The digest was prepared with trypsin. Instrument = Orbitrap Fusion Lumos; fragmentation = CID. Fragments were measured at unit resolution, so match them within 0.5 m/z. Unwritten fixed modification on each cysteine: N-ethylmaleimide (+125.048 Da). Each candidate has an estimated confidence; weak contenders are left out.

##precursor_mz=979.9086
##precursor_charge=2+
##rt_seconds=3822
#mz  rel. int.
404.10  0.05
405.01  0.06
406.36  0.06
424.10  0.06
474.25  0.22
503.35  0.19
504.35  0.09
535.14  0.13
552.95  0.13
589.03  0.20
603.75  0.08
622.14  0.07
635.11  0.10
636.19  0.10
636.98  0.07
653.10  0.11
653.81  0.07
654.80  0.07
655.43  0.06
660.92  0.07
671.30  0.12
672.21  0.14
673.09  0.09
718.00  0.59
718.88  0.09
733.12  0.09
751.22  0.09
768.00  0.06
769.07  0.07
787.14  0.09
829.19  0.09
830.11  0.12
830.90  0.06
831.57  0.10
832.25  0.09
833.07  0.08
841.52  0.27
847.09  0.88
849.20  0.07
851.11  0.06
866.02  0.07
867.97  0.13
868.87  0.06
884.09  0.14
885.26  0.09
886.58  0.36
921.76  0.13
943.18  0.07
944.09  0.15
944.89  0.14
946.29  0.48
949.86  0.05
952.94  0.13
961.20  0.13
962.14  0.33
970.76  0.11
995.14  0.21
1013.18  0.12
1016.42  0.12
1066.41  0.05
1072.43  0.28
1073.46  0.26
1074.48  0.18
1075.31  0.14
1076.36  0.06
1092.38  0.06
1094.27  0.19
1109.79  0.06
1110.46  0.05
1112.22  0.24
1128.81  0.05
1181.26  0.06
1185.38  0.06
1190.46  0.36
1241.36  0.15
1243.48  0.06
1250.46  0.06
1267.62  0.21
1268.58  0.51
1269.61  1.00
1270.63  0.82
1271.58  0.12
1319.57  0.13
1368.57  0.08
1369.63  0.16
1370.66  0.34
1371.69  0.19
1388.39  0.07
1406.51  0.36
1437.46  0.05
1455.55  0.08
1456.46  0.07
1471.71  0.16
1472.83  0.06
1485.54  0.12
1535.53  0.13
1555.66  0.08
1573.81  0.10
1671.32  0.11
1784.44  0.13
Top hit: EFFESEDEVEEDGEIR - firm
Theoretical neutral mass: 1957.8065 Da | Precursor mass error: -2.0 ppm | Explained intensity: 41% | Cleavages seen: 12 of 15 | Neutral mass: 1957.803 Da
Peaks accounted for: 847.09 (y7), 718.00 (y6), 946.29 (y8), 1406.51 (y12), 1190.46 (y10), 1370.66 (b11), 1112.22 (b9), 474.25 (y4), 995.14 (b8-H2O), 589.03 (y5), 1094.27 (b9-H2O), 1371.69 (b11 M+1), 1241.36 (b10), 884.09 (b7), 1535.53 (y13), 1319.57 (y11), 552.95 (b4), 535.14 (b4-H2O), 1784.44 (b15), 1485.54 (b12), 1013.18 (b8), 830.11 (y7-NH3), 1671.32 (b14), 970.76 (precursor-H2O++), 718.88 (y6 M+1), 829.19 (y7-H2O), 751.22 (b6-H2O), 885.26 (b7 M+1), 622.14 (b5-H2O), 1388.39 (y12-H2O), 769.07 (b6), 866.02 (b7-H2O), 424.10 (b3)